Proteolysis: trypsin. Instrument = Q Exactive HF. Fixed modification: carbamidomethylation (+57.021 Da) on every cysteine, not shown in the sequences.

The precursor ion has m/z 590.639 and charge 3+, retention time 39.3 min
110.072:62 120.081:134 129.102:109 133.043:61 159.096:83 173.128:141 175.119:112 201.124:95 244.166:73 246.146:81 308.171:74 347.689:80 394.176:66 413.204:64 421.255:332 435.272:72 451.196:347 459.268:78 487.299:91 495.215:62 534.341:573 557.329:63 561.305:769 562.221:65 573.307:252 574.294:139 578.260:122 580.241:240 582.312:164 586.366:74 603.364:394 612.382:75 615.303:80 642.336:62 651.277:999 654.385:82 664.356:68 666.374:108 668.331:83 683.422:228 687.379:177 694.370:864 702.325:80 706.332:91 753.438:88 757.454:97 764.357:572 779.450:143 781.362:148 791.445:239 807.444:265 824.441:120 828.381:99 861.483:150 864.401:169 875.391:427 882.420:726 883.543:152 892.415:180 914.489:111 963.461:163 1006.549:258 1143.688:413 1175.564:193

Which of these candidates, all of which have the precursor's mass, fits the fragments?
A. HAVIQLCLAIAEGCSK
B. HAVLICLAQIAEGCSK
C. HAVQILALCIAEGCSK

Best fit: B

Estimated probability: 99%
Fragment matches: Imm-H = 110.072; y1-H2O = 129.102; Imm-C(cam) = 133.043; b3 = 308.171; b6++ = 347.689; y3 = 394.176; b4 = 421.255; y4 = 451.196; b5 = 534.341; y5 = 580.241; y6 = 651.277; a6 = 666.374; b6 = 694.370; y7 = 764.357; b7 = 807.444; y8-NH3 = 875.391; y8 = 892.415; y9 = 963.461; b9 = 1006.549